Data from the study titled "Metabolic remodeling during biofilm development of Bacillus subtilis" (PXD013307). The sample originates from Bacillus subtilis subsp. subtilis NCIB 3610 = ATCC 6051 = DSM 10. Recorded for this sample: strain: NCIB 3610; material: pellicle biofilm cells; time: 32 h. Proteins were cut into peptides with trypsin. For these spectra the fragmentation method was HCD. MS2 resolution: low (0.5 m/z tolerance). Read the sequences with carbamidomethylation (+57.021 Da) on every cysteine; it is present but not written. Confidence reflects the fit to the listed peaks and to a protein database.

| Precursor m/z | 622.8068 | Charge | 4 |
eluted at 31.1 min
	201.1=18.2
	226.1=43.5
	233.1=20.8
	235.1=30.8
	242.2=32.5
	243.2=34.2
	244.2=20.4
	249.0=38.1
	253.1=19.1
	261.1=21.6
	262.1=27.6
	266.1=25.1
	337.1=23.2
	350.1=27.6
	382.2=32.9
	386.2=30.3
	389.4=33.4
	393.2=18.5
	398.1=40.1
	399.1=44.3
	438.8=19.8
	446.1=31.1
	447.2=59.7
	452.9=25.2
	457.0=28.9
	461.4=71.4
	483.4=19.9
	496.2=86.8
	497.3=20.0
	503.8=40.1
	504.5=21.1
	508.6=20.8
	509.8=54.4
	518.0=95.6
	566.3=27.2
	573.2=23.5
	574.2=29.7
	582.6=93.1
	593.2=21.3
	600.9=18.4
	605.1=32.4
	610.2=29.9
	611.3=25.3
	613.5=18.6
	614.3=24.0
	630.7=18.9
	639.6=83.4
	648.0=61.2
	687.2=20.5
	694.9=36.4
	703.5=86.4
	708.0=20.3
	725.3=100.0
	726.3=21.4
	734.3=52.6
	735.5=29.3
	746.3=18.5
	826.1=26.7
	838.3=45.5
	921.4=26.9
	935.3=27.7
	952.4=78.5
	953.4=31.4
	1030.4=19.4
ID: TKRPQYFIENQMNIDNPHDK (very strong)
Mods: none; Molecular formula: C108H166N32O34S; Calculated monoisotopic mass: 2487.1965 Da; Backbone bonds with an ion: 13 of 19; From protein: Cyclic-di-AMP phosphodiesterase PgpH (pgpH, P46344); Location: 538-557; Species: Bacillus subtilis; Measured neutral mass: 2487.198 Da
Peak assignments: 262.1: y(2), 399.1: y(3), 496.2: y(4), 610.2: y(5), 725.3: y(6), 838.3: y(7), 952.4: y(8), 386.2: b(3), 483.4: b(4), 242.2: b(4) 2+, 921.4: b(7), 461.4: b(7) 2+, 518.0: b(8) 2+, 639.6: b(10) 2+, 703.5: b(11) 2+, 826.1: b(13) 2+, 935.3: y(8)-NH3, 746.3: a(6), 593.2: y(5)-NH3 or b(5)-H2O, 497.3: y(4) 13C, 726.3: y(6) 13C, 953.4: y(8) 13C